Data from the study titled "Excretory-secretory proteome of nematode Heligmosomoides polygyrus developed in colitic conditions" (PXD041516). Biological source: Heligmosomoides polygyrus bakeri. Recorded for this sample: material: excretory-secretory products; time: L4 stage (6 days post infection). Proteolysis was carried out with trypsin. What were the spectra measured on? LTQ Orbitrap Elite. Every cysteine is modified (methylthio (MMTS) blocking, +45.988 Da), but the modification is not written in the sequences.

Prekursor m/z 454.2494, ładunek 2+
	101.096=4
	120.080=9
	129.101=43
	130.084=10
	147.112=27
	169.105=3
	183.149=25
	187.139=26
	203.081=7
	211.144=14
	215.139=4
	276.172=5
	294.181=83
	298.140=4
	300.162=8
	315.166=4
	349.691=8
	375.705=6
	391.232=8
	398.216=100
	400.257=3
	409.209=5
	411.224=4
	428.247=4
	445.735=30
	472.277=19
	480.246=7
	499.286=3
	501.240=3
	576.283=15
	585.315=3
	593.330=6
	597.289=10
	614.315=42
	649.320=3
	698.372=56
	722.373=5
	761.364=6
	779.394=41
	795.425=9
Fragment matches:
y1 +K	147.112
y2 +F	294.181
y3 +D	409.209
y4 +A	480.246
y5 +I	593.330
y6 +E	722.373
y7 +G	779.394
b3 +KGE	315.166
b4 +I	428.247
b5 +A	499.286
b6 +D	614.315
y1-H2O	129.101
y1-NH3	130.084
y2-H2O	276.172
b3-NH3	298.140
b4-NH3	411.224
b6-NH3	597.289
a4	400.257
p-NH3^2+	445.735
immonium F	120.080
Peptide matches: {"KGEIADFK": 0.99}
Mods: none; Formula: C41H66N10O13; Precursor mass error: +3.5 ppm; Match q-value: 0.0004; Neutral mass: 906.484 Da; Order not shown by the fragments: none